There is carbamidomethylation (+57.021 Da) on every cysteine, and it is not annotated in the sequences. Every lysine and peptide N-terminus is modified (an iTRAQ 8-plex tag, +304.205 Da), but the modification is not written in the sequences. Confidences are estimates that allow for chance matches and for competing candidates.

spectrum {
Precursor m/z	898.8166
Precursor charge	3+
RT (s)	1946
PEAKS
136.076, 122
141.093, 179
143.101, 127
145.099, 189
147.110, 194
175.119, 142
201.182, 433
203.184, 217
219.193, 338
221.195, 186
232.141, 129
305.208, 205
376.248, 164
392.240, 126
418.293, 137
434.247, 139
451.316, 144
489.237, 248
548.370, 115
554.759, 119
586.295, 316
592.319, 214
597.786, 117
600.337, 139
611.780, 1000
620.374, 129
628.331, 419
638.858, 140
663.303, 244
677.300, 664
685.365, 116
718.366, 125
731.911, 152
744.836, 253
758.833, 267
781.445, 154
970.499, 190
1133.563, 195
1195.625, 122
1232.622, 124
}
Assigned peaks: 175.12 y1 +R; 232.14 y2 +G; 489.24 y5 +GAE; 586.30 y6 +P; 685.37 y7 +V; 970.50 y10 +GVE; 1133.56 y11 +Y; 1232.62 y12 +V; 376.25 b1 +A; 592.32 b3 +TD; 638.86 b6++ +HKD; 731.91 b8++ +SV; 781.45 b9++ +V; 136.08 imm. Y
Candidates, best first:
* ATDHKDSVVYGVEVPGAEGR - firm, 99%
Theoretical neutral mass: 2693.4234 Da; Precursor error: +1.7 ppm; Backbone bonds with an ion: 11 of 19; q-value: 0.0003; Precursor neutral mass: 2693.428 Da; Order not shown by the fragments: T2-D3, H4-D6, S7-V8, G11-E13, G16-E18

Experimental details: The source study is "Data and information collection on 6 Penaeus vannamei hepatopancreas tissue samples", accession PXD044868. Sample organism: Penaeus vannamei. Sample details: material: hepatopancreas; treatment: white spot syndrome virus infection; time: 12 h post infection. The proteins had been digested by trypsin. Instrument of acquisition: Q Exactive HF.